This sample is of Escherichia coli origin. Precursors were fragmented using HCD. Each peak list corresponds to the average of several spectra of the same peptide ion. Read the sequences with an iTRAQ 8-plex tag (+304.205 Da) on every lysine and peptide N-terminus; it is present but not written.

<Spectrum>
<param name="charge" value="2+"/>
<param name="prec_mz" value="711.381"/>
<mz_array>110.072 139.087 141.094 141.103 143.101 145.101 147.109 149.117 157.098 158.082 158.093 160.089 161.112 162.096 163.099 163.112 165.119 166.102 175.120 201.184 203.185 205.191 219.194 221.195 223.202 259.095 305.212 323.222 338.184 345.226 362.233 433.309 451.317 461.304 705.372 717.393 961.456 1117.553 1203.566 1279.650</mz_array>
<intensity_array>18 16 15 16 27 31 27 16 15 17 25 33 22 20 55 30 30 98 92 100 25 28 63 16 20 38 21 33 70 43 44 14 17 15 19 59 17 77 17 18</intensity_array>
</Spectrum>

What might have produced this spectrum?
GVEDGSVEGLR
Reliability: 99%

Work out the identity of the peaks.
y_1-NH3+	158.093
y_1+	175.120
whole tag	305.212
y_3+	345.226
b_1+	362.233
a_2+	433.309
b_2+	461.304
b_4+	705.372
y_7+	717.393
y_9+	961.456

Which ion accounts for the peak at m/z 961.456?
m/z 961.456 is assigned as y_9+, that is, the last 9 residues (EDGSVEGLR), charge 1+.